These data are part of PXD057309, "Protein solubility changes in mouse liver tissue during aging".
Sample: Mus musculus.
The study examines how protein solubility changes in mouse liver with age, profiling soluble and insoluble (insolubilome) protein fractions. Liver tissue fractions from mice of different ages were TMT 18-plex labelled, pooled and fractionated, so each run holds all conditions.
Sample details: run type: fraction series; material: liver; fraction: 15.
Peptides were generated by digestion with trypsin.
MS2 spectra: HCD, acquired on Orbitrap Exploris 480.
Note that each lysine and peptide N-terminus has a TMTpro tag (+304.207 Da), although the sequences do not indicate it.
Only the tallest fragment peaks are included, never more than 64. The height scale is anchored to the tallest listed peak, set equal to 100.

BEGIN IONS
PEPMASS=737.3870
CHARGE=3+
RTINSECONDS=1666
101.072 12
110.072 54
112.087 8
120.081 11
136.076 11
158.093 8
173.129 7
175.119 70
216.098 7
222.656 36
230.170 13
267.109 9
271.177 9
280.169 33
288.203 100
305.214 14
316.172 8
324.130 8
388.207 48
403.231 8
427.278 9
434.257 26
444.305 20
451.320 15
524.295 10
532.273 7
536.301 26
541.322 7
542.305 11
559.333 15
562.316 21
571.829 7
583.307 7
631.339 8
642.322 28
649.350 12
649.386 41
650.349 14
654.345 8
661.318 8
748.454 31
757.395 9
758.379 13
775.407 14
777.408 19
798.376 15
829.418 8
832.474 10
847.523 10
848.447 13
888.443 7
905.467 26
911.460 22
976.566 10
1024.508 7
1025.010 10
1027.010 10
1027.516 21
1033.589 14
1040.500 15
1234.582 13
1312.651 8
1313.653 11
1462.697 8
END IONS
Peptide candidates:
  SGSIVVEGHELHEEDIR [almost certain]
PTMs: only the fixed ones | Monoisotopic mass: 2209.1300 Da | Mass error: +4.2 ppm | Backbone bonds with an ion: 14 of 16 | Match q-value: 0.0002 | Protein match: Isoleucine--tRNA ligase, cytoplasmic (Iars1, Q8BU30) | Organism: Mus musculus | Observed mass: 2209.139 Da
Interpreted peaks:
175.119,y1
288.203,y2
403.231,y3
532.273,y4
661.318,y5
798.376,y6
911.460,y7
1040.500,y8
1234.582,y10
1462.697,y12
536.301,b3
649.386,b4
748.454,b5
847.523,b6
976.566,b7
1033.589,b8
650.349,b10++
158.093,y1-NH3
271.177,y2-NH3
829.418,y14-NH3++
267.109,int(HE)
324.130,int(EGH)
110.072,H immonium
112.087,R-NH3 immonium
305.214,tag ion